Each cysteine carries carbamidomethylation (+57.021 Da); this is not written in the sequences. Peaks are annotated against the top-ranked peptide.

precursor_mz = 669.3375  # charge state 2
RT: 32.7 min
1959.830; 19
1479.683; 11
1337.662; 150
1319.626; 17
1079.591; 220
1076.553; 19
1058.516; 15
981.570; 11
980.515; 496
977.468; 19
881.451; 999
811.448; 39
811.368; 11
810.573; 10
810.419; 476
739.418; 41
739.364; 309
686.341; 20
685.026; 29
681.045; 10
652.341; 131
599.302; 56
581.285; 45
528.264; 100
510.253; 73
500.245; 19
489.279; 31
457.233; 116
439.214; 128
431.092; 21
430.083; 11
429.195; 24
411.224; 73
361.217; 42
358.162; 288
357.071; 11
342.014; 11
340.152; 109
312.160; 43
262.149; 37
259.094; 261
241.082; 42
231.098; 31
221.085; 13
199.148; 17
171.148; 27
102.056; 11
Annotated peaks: a1 at 102.056 | a2 at 231.098 | b2-H2O at 241.082 | b2 at 259.094 | y2 at 262.149 | b3-H2O at 340.152 | b3 at 358.162 | y3 at 361.217 | b4-H2O at 439.214 | b4 at 457.233 | y4 at 489.279 | b5-H2O at 510.253 | b5 at 528.264 | b6-H2O at 581.285 | b6 at 599.302 | y5 at 652.341 | b7 at 686.341 | y6 at 739.364 | y7 at 810.419 | y8 at 881.451 | b9 at 977.468 | y9 at 980.515 | b10-H2O at 1058.516 | y10 at 1079.591
Top hit: EEVVAASYQVSR
Confidence: confident, 99%
Neutral mass: 1336.660 Da | Specificity: one end was not made by the enzyme

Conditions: The sample was sourced from Gossypium hirsutum. The study developed an alkaline extraction with an acidified ethanol gossypol-removal step to make a cottonseed meal protein isolate fit for human food. Label-free shotgun proteomics compared the isolate before and after gossypol removal, with three biological replicates each. Digestibility fractions from an in vitro pepsin and trypsin/chymotrypsin assay were also profiled. Alkaline protein extraction and acid precipitation, then 0.34 M phosphoric acid in 95% ethanol gossypol removal. Filter-based trypsin digestion. Nano-LC C18, 75 min gradient, TripleTOF 6600 data-dependent acquisition, top 30 precursors. The proteins had been digested by trypsin. Data were collected on TripleTOF 6600.